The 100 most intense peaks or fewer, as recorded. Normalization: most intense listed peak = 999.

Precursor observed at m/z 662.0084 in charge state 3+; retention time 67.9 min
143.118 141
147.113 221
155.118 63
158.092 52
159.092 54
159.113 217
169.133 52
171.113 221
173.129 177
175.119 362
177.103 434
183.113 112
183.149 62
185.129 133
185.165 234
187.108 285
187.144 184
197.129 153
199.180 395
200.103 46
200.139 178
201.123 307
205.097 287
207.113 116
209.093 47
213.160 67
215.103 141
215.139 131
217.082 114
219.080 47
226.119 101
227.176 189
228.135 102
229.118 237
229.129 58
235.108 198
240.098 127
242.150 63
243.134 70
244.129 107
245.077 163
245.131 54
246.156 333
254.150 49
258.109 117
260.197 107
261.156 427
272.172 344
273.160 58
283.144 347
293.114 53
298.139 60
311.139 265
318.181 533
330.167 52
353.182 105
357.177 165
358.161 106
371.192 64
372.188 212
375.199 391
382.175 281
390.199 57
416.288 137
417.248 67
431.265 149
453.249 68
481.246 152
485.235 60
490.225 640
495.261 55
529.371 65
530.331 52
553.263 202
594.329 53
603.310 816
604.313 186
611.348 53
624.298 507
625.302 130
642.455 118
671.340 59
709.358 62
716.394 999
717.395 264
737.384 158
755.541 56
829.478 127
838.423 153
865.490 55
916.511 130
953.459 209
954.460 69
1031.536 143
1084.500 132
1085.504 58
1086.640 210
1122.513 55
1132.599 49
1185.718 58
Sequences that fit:
* GFIIVEQLMDTIAYENK, probability 99%
PTMs: none | Formula: C90H142N20O28S | Precursor error: +0.5 ppm | Source protein: Histidine kinase/HSP90-like ATPase domain-containing protein (VSAL_II0326, B6EQV2) | Precursor neutral mass: 1983.003 Da | Residues whose order the peaks leave open: G1-F2, E6-L8
What each peak is: 318.181 b3, 624.298 y5, 177.103 a2, 261.156 y2, 205.097 b2, 147.113 y1, 372.188 y3-H2O, 953.459 y8, 553.263 y4, 357.177 internal VEQ, 737.384 y6, 838.423 y7, 431.265 b4, 1084.500 y9, 625.302 y5 M+1, 244.129 y2-NH3, 353.182 internal EQL-H2O, 954.460 y8 M+1, 371.192 internal EQL, 1085.504 y9 M+1, 390.199 y3, 330.167 internal DTI, 530.331 b5

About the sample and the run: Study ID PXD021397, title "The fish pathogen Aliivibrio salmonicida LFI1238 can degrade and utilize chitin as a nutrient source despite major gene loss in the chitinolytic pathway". Taxon: Aliivibrio salmonicida LFI1238. The study tests whether the fish pathogen Aliivibrio salmonicida LFI1238 can degrade and use chitin despite gene decay in its chitinolytic pathway. Proteomics was done on cultures grown on beta-chitin as the sole carbon source, split into supernatant, cell pellet and substrate-bound fractions, to detect the chitinase and lytic polysaccharide monooxygenases. Conditions of this sample: strain: LFI1238; medium: minimal medium with 1% beta-chitin as sole carbon source; time: mid-exponential phase. The peptides result from digestion with trypsin. The instrument was Q Exactive, and the fragmentation method was HCD.